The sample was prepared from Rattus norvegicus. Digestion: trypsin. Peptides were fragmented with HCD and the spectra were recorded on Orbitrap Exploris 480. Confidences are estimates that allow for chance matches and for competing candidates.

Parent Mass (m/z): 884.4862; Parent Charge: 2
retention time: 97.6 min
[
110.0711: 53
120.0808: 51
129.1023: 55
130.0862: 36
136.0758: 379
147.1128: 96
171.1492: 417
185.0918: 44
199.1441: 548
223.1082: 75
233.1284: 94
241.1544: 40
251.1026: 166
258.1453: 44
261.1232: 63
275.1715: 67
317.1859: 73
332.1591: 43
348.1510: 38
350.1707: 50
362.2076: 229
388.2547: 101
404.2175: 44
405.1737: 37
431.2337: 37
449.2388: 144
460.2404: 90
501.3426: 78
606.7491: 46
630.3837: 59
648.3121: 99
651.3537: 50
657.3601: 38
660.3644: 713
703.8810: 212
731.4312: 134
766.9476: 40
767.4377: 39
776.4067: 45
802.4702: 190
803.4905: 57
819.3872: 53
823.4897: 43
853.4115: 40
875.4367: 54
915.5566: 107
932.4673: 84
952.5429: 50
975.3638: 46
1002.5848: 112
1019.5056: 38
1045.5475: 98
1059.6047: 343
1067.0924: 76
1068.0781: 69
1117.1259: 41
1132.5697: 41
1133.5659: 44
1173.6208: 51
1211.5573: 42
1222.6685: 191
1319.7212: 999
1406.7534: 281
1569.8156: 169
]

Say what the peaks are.
  147.1128 y1
  275.1715 y2
  388.2547 y3
  501.3426 y4
  630.3837 y5
  731.4312 y6
  802.4702 y7
  915.5566 y8
  1002.5848 y9
  1059.6047 y10
  1222.6685 y11
  1319.7212 y12
  660.3644 y12 2+
  1406.7534 y13
  703.8810 y13 2+
  1569.8156 y14
  199.1441 b2
  362.2076 b3
  449.2388 b4
  853.4115 b8
  129.1023 y1-H2O
  130.0862 y1-NH3
  258.1453 y2-NH3
  651.3537 y12-H2O 2+
  776.4067 y14-H2O 2+
  431.2337 b4-H2O
  171.1492 a2
  185.0918 internal-SP
  223.1082 internal-YS-CO
  233.1284 internal-PY-CO
  251.1026 internal-YS
  261.1232 internal-PY
  332.1591 internal-VYS-H2O
  350.1707 internal-VYS
  405.1737 internal-SPYG
  136.0758 imm Y

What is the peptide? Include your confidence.
VVYSPYGSLATEILQK (prob. 99%)